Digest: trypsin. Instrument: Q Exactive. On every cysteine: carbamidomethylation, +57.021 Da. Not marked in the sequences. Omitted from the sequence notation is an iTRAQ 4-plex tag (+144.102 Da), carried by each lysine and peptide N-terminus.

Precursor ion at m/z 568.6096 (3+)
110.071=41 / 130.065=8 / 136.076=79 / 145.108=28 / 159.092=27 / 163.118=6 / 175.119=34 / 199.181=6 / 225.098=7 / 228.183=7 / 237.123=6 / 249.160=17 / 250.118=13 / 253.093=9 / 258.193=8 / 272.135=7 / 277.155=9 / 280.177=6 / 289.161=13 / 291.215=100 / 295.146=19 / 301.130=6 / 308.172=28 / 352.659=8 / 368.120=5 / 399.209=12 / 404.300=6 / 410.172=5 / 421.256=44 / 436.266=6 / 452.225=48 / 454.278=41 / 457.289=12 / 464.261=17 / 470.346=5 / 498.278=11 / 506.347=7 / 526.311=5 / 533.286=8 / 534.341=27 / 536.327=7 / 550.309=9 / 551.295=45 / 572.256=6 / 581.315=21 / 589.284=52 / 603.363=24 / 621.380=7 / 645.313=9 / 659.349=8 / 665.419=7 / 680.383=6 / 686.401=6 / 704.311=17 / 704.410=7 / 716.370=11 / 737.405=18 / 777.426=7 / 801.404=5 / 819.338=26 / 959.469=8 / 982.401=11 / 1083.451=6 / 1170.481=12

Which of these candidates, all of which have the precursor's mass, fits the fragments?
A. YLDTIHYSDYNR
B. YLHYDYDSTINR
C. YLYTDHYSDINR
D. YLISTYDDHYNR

Best fit: D
Ion matches (b and y): 5 for A, 4 for B, 4 for C and 15 for D.

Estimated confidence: 99%
Assignments: y1 175.119, y2 289.161, y3 452.225, y4 589.284, y4++ 295.146, y5 704.311, y5++ 352.659, y6 819.338, y6++ 410.172, y7 982.401, y8 1083.451, y9 1170.481, b1 308.172, b2 421.256, b3 534.341, y2-NH3 272.135, y4-NH3 572.256, b4-H2O 603.363, b5-H2O 704.410, a1 280.177, a3 506.347, DH-CO internal 225.098, DH internal 253.093, HY internal 301.130, DDH internal 368.120, Imm-H 110.071, Imm-Y 136.076, cleaved tag 145.108